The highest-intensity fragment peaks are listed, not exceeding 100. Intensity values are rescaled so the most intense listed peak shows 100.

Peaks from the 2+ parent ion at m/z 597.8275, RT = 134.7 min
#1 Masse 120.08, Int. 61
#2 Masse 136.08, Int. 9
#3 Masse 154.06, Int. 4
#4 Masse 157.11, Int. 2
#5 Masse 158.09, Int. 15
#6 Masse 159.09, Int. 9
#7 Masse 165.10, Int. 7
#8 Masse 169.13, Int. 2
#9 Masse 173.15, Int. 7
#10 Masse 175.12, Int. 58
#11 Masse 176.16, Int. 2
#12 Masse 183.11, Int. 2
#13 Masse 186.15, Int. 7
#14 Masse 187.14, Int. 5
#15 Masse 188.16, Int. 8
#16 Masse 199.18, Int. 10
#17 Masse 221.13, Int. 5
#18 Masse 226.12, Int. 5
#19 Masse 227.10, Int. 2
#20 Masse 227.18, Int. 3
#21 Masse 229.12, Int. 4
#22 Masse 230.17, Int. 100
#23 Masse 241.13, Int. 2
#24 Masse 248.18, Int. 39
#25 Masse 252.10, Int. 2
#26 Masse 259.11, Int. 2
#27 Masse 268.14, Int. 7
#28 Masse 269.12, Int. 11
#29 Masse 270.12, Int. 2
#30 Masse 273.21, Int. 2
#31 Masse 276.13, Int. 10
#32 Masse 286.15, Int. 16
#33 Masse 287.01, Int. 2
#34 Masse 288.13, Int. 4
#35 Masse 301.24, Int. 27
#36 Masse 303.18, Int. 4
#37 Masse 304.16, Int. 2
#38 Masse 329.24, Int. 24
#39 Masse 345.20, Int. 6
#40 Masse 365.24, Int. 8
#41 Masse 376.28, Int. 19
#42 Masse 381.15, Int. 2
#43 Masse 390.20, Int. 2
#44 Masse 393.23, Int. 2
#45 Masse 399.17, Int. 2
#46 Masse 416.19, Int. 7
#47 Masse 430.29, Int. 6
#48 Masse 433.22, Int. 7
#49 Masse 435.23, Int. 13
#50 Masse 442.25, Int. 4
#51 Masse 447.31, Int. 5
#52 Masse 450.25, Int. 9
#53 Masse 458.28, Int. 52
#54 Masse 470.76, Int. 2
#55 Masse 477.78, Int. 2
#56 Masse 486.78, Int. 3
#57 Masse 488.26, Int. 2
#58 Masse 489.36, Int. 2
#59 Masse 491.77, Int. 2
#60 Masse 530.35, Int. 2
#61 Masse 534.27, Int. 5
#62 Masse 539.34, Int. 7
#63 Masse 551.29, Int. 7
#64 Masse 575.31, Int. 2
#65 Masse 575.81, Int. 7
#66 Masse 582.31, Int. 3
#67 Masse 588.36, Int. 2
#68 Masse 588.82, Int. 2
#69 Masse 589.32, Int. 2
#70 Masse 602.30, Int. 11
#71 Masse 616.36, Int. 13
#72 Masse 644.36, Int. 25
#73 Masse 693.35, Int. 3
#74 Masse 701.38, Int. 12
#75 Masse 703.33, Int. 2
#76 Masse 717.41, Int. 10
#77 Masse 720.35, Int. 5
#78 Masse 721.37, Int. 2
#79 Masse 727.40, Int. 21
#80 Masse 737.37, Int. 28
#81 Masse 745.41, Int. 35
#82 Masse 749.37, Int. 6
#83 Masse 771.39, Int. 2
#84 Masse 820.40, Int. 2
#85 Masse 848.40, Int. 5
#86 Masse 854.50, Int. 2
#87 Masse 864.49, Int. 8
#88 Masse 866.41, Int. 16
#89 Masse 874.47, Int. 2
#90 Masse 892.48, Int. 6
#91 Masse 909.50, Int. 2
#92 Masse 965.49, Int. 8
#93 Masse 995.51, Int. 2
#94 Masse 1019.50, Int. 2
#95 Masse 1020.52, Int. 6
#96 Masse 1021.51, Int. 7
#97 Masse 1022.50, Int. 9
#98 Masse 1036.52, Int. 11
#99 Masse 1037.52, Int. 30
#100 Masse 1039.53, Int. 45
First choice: [TMT6plex]-VEWTFQR
Assignment confidence: 0.99
Molecular formula: C53[13C]4H84N13[15N]O14 | Theoretical neutral mass: 1193.6396 Da | Precursor error: +0.7 ppm | Share of listed intensity explained: 58% | Observed mass: 1193.640 Da
Marked peaks: y1 (175.12), y2 (303.18), y3 (450.25), y4 (551.29), y5 (737.37), y6 (866.41), b1 (329.24), b2 (458.28), b3 (644.36), b4 (745.41), b5 (892.48), y1-H2O (157.11), y1-NH3 (158.09), y2-NH3 (286.15), y3-NH3 (433.22), y4-NH3 (534.27), y5-NH3 (720.35), b4-H2O (727.40), b5-H2O (874.47), a1 (301.24), a2 (430.29), a3 (616.36), a4 (717.41), a5 (864.49), precursor-H2O++ (588.82), precursor-NH3++ (589.32), int WT-H2O (270.12), int FQ (276.13), int WT (288.13), imm(F) (120.08), imm(W) (159.09), cleaved tag (230.17)

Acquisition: Organism(s): Homo sapiens. Conditions of this sample: material: lung tissue; clinical group: never-smoker lung adenocarcinoma without EGFR or ALK alteration; extract: tryptic peptides, high-pH reversed-phase fraction, global proteome; fraction: 6. Protein digestion was performed with trypsin. Measured on Q Exactive (HCD).